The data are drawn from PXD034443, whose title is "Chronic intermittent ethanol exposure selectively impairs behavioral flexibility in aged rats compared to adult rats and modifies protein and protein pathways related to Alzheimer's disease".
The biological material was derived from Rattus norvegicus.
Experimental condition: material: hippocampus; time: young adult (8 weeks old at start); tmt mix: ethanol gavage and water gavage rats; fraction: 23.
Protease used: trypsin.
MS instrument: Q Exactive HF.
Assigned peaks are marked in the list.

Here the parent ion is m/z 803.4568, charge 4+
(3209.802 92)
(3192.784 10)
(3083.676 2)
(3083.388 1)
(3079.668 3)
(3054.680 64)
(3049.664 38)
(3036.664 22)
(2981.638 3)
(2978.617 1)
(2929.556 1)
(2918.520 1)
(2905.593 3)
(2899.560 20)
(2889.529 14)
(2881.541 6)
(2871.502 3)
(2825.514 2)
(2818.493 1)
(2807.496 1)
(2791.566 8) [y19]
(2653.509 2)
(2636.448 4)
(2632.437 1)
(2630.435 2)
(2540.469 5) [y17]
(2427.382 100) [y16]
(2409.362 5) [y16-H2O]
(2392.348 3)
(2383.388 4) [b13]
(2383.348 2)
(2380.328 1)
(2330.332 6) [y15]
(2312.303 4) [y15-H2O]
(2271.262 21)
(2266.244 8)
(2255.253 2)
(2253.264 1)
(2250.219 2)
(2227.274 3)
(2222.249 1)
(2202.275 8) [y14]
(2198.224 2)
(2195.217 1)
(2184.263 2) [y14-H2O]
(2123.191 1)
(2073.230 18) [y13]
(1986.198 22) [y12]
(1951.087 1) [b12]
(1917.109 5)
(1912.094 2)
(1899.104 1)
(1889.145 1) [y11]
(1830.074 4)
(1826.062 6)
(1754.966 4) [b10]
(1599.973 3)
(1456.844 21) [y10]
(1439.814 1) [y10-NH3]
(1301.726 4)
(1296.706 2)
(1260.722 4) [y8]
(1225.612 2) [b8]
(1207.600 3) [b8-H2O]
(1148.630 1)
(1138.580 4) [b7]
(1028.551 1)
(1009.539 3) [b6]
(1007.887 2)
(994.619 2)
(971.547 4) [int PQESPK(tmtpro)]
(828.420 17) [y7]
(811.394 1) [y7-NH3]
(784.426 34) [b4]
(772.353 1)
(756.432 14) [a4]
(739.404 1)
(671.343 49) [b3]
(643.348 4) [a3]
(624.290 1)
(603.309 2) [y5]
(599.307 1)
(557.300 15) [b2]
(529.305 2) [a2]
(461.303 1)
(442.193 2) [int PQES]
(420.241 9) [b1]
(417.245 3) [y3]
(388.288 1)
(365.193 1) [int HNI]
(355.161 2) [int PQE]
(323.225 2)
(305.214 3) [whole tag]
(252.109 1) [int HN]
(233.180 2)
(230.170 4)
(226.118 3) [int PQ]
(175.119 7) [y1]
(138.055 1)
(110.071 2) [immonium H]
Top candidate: (tmtpro)-DHNIPQESPK(tmtpro)PVK(tmtpro)PQGELER 0.99
Modifications: a TMTpro tag on the N-terminus, a TMTpro tag on K10 and a TMTpro tag on K13 | Elemental formula: C123[13C]21H235N33[15N]6O42 | Calculated monoisotopic mass: 3209.7978 Da | Error: +0.1 ppm | Matched intensity: 51% | Source protein: Myosin-10 (Myh10, A0A8I6GLM0) | Organism: Rattus norvegicus